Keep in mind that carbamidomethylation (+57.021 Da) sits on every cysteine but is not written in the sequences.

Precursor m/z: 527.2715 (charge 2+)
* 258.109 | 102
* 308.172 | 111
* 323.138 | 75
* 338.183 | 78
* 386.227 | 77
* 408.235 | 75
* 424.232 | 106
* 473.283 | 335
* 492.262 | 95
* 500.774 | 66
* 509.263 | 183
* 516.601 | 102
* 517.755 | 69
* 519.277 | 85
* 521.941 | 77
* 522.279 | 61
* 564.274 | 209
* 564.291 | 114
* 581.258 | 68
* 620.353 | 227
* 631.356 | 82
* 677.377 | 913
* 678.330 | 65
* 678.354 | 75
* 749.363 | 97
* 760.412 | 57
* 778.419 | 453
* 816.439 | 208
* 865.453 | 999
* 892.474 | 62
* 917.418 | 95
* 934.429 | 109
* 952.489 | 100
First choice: TSSTGFANLR (0.99)
Molecular formula: C44H72N14O16; Calculated monoisotopic mass: 1052.5251 Da; Error: +3.2 ppm; Matched intensity: 58%; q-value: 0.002; From protein: Tail fiber protein (A0A6M4B7C7); Neutral mass: 1052.528 Da; Order taken from the database: A7-R10
Matched peaks: 473.283 y4, 620.353 y5, 677.377 y6, 778.419 y7, 865.453 y8, 952.489 y9, 581.258 b6, 760.412 y7-H2O, 258.109 b3-H2O

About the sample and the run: Proteins extracted in SDT buffer at 95°C, FASP digestion with trypsin, peptides extracted with formic acid/acetonitrile into PEG-preloaded vials; nanoLC (RSLC, 2-column, 108 min) DDA on timsTOF HT. Proteolytic enzyme: trypsin. MS instrument: timsTOF HT.